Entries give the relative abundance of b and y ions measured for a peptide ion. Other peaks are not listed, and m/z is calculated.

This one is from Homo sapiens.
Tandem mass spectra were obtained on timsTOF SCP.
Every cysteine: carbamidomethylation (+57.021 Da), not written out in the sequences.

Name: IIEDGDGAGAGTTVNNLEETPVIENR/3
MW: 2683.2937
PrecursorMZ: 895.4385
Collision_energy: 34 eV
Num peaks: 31
227.175 51 b2
289.162 54 y2
356.218 57 b3
364.208 43 y6^2+
418.204 87 y3
471.245 17 b4
479.254 77 y8^2+
528.266 29 b5
531.289 68 y4
543.775 46 y9^2+
600.317 18 y10^2+
630.357 41 y5
643.293 8 b6
657.338 76 y11^2+
700.315 36 b7
714.360 82 y12^2+
727.410 100 y6
763.894 49 y13^2+
771.352 75 b8
814.418 27 y14^2+
828.373 45 b9
828.457 69 y7
899.411 31 b10
956.432 34 b11
957.482 45 y18^2+
957.500 89 y8
1057.480 14 b12
1086.543 38 y9
1199.627 35 y10
1257.596 7 b14
1313.670 30 y11

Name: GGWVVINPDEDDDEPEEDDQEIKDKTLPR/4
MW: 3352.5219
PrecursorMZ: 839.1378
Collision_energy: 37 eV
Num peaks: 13
301.130 78 b3
400.198 100 b4
486.303 55 y4
499.266 50 b5
612.350 79 b6
614.356 44 y10^2+
614.398 21 y5
726.393 63 b7
729.425 20 y6
793.905 21 y13^2+
857.520 21 y7
858.426 58 y14^2+
906.952 71 y15^2+

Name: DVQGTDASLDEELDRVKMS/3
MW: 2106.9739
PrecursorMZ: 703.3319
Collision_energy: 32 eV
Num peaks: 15
215.103 51 b2
343.161 33 b3
365.185 29 y3
553.779 36 y9^2+
620.355 66 y5
711.351 20 y12^2+
735.382 36 y6
746.869 100 y13^2+
804.383 21 y14^2+
848.466 29 y7
854.907 28 y15^2+
883.417 77 y16^2+
947.447 42 y17^2+
1106.551 42 y9
1421.694 32 y12

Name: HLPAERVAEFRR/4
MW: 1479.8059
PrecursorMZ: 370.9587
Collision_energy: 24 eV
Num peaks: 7
331.220 42 y2
339.688 100 y5^2+
419.240 43 b4
467.272 83 y7^2+
607.331 48 y4
615.839 63 y10^2+
678.368 36 y5

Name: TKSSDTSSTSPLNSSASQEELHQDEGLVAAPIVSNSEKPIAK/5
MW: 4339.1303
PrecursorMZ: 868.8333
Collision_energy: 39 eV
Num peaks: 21
317.182 42 b3
428.287 51 y4
519.241 56 b5
540.246 35 b11^2+
556.382 50 y5
620.289 46 b6
641.872 54 y12^2+
677.390 48 y13^2+
697.326 100 b14^2+
707.321 23 b7
712.909 54 y14^2+
762.443 44 y15^2+
772.456 28 y7
847.496 36 y17^2+
886.499 45 y8
895.400 44 b9
973.531 9 y9
982.432 32 b10
1072.600 50 y10
1282.737 39 y12
1353.774 48 y13

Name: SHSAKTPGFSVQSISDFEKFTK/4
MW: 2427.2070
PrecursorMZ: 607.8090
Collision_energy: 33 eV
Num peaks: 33
225.098 83 b2
248.160 47 y2
312.130 44 b3
383.167 70 b4
383.696 22 b8^2+
395.229 44 y3
400.221 57 y6^2+
457.230 43 b9^2+
457.735 6 y7^2+
500.746 71 b10^2+
501.251 41 y8^2+
511.262 56 b5
523.324 55 y4
550.280 100 b11^2+
557.793 37 y9^2+
601.309 56 y10^2+
612.310 32 b6
614.309 71 b12^2+
652.366 44 y5
657.826 63 b13^2+
709.363 24 b7
714.367 5 b14^2+
758.388 44 y13^2+
766.384 11 b8
799.435 20 y6
815.397 27 b16^2+
913.453 30 b9
914.462 5 y7
959.483 32 y17^2+
1000.485 44 b10
1001.494 42 y8
1099.553 28 b11
1114.578 22 y9